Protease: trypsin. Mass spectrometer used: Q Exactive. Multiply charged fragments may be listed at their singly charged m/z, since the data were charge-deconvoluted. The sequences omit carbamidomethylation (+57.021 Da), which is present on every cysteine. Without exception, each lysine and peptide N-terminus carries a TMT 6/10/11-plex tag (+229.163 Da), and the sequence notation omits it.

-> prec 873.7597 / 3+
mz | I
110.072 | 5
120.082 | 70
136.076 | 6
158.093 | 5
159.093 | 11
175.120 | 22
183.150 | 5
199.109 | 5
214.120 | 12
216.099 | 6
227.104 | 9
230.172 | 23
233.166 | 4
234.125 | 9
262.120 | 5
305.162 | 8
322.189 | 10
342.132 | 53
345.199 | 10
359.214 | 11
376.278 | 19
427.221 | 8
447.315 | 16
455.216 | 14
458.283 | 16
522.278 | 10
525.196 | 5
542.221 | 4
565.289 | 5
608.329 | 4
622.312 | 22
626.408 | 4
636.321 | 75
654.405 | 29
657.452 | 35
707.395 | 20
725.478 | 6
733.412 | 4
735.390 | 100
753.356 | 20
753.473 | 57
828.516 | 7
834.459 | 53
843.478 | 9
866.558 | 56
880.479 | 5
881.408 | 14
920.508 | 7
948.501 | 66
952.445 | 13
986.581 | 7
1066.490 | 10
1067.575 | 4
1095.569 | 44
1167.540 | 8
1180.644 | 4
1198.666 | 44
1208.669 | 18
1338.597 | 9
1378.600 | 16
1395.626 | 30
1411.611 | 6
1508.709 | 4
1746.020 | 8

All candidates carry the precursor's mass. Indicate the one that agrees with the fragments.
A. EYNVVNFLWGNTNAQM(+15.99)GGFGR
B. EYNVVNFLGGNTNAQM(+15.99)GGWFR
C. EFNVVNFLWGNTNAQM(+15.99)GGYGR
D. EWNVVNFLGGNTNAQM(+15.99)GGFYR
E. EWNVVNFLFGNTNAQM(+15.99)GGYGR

Best fit: B
For the b and y ions, the match counts are 10 for A, 12 for B, 2 for C, 2 for D and 2 for E.

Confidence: 99%
Marked peaks:
- b4, 735.390
- b3, 636.321
- imm F, 120.082
- b6, 948.501
- b5, 834.459
- b7, 1095.569
- cleaved tag, 230.172
- y1, 175.120
- y5, 622.312
- a4, 707.395
- internal NV, 214.120
- b1, 359.214
- imm W, 159.093
- y2, 322.189
- b2, 522.278
- internal NF-CO, 234.125
- y2-NH3, 305.162
- a6, 920.508
- imm Y, 136.076
- y13, 1411.611
- internal NT, 216.099
- y4, 565.289
- y1-NH3, 158.093
- internal NF, 262.120
- a7, 1067.575
- a3, 608.329